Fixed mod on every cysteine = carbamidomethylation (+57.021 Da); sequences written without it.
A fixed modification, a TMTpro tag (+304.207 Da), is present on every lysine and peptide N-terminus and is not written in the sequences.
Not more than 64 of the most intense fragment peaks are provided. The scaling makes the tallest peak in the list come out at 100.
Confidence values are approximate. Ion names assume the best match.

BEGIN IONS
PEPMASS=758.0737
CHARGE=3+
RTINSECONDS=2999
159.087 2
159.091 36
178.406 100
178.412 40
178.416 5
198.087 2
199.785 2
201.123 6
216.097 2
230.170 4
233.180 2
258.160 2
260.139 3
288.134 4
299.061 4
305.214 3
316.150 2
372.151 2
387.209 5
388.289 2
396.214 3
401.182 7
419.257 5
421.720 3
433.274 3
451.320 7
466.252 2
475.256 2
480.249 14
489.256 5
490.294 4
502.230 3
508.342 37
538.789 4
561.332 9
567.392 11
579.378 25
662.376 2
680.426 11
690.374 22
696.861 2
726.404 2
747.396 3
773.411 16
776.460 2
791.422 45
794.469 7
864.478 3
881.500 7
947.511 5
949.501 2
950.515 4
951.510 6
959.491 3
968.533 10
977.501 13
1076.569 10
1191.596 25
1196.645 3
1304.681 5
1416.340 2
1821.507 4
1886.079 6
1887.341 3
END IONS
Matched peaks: y1 +K at 451.320, y2 +G at 508.342, y3 +A at 579.378, y4 +T at 680.426, y5 +N at 794.469, y6 +S at 881.500, y7 +S at 968.533, y9 +DI at 1196.645, b1 +N at 419.257, b2 +A at 490.294, b3 +A at 561.332, b4 +E at 690.374, b5 +T at 791.422, b6 +W at 977.501, b7 +V at 1076.569, b8 +D at 1191.596, b9 +I at 1304.681, y5-H2O at 776.460, y6-NH3 at 864.478, y7-H2O at 950.515, y7-NH3 at 951.510, b5-H2O at 773.411, b6-H2O at 959.491, a4 at 662.376, a6 at 949.501, int. NT-H2O at 198.087, int. IS at 201.123, int. NT at 216.097, int. TW-CO at 260.139, int. TW at 288.134, int. DIS at 316.150, int. WVD at 401.182, int. TWVD at 502.230, W immonium at 159.091, tag ion at 305.214
Sequence: NAAETWVDISSNTAGK
How sure: 99%
Mods: only the fixed ones | Molecular formula: C86[13C]14H160N22[15N]4O33 | Monoisotopic mass: 2271.1992 Da | Backbone bonds with an ion: 15 of 15 | Taxon: Homo sapiens | Cleavage: one end was not made by the enzyme | Order taken from the database: none

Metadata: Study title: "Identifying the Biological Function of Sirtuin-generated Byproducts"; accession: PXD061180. Organism of origin: Homo sapiens. Sample details: strain: HCT116; material: cell lysate; extract: soluble fraction after 48-58 °C heat gradient; multiplexed treatments: water control, O-acetyl-ADP-ribose, ADP-ribose, nicotinamide, NAD, AMP (1 mM each). Digestion enzyme: trypsin. These are HCD spectra acquired on Orbitrap Fusion Lumos.